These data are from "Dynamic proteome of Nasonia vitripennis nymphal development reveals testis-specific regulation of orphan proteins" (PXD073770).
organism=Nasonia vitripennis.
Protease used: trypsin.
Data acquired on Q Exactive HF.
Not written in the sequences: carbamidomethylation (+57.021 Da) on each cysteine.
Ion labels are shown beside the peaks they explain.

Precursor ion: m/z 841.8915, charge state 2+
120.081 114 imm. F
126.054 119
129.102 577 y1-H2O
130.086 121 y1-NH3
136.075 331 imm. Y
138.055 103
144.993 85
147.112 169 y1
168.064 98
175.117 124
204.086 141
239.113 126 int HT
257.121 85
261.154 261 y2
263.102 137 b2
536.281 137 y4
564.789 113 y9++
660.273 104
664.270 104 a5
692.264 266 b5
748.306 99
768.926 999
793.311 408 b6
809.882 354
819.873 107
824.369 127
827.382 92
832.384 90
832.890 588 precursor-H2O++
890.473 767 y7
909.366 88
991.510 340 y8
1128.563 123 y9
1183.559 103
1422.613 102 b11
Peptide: DFYEHTPEKFQNK
Estimated confidence: 99%
Other possibilities: none found
Modified residues: none
Elemental formula: C77H107N19O24
Theoretical neutral mass: 1681.7736 Da
Precursor error: -3.1 ppm
Matched intensity: 62%
Bond coverage: 7 of 12
Species: Nasonia vitripennis